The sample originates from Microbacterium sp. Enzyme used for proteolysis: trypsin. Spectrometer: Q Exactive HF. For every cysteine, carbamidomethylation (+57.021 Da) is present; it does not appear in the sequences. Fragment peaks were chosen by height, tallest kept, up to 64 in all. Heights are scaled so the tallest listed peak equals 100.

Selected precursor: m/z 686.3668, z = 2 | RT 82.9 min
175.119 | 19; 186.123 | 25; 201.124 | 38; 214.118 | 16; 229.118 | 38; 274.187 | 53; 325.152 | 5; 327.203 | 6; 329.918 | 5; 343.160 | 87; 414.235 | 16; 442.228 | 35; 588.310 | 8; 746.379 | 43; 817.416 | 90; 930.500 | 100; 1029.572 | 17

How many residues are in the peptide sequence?
13 residues in total.

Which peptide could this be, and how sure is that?
DLNVIASAAQDVR
Match confidence: confident, 99%
Not ruled out: nothing close

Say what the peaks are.
175.119	y1
186.123	int. NV-28
201.124	a2
214.118	int. NV
229.118	b2
274.187	y2
325.152	b3-18
327.203	int. LNV
343.160	b3
414.235	a4
442.228	b4
588.310	y5
746.379	y7
817.416	y8
930.500	y9
1029.572	y10

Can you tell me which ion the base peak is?
Assignment for m/z 930.500: y9, i.e. the last 9 residues (IASAAQDVR), charge 1+.

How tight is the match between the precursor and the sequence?
Using the theoretical m/z of 686.3650, one obtains an error of +2.7 ppm.